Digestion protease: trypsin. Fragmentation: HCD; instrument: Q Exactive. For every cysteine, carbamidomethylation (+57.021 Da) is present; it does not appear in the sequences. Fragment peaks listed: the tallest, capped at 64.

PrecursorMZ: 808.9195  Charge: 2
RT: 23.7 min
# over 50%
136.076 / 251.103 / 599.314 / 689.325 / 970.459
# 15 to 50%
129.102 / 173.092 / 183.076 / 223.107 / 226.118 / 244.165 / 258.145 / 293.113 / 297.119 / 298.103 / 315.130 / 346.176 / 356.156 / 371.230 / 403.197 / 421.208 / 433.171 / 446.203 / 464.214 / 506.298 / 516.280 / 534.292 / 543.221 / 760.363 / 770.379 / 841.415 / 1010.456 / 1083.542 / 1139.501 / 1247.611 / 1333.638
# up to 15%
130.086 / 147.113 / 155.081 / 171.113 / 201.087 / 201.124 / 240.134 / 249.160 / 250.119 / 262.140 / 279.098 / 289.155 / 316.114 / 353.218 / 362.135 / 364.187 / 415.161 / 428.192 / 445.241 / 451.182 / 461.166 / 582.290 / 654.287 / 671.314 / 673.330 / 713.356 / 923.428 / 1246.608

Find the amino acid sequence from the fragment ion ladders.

Precursor (2+) at m/z 808.9195: neutral mass 1615.824 Da.

Reading the y ions from the C-terminus, with water plus a proton (19.018) as the start:
y1 147.113: +128.095 = K
y2 244.165: +97.052 = P
y4 445.241: +201.076 = perhaps N + S (order unknown)
y6 599.314: +154.073 = perhaps G + P (order unknown)
y7 713.356: +114.042 = N
y8 770.379: +57.023 = G
y9 841.415: +71.036 = A
y10 970.459: +129.044 = E
y11 1083.542: +113.083 = L/I
y12 1246.608: +163.066 = Y
y13 1333.638: +87.030 = S
The last y ion falls 283.19 short of MH+, which corresponds to an unread stretch

Here is the b series, read from the N-terminus and starting from a proton (1.007):
b2 171.113: +170.106 = perhaps A + V, or G + L/I (order unknown)
b4 371.230: +200.117 = perhaps L/I + S, or T + V (order unknown)
b5 534.292: +163.062 = Y

From b 171.113, y 1333.638 and the neutral mass: 113.09 = L/I

Together the steps give (170.106 Da)LSYLEAGN(154.073 Da)(201.076 Da)PK, with each open stretch written as its mass. L is written for L/I.

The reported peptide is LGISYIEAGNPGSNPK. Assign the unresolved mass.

LG accounts for the 170.106 gap (calc. 170.106).
PG accounts for the 154.073 gap (calc. 154.074).
SN accounts for the 201.076 gap (calc. 201.075).
Peptide mass: 1615.821 Da (calculated).

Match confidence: confident
Ions assigned: 129.102 = y1-H2O; 130.086 = y1-NH3; 136.076 = Y immonium; 147.113 = y1; 171.113 = b2; 240.134 = internal GIS-H2O; 244.165 = y2; 258.145 = internal GIS; 346.176 = internal ISY-H2O; 353.218 = b4-H2O; 356.156 = internal NPGS; 364.187 = internal ISY; 371.230 = b4; 421.208 = y9^2; 445.241 = y4; 506.298 = a5; 516.280 = b5-H2O; 534.292 = b5; 582.290 = y6-NH3; 599.314 = y6; 713.356 = y7; 770.379 = y8; 841.415 = y9; 970.459 = y10; 1083.542 = y11; 1246.608 = y12; 1333.638 = y13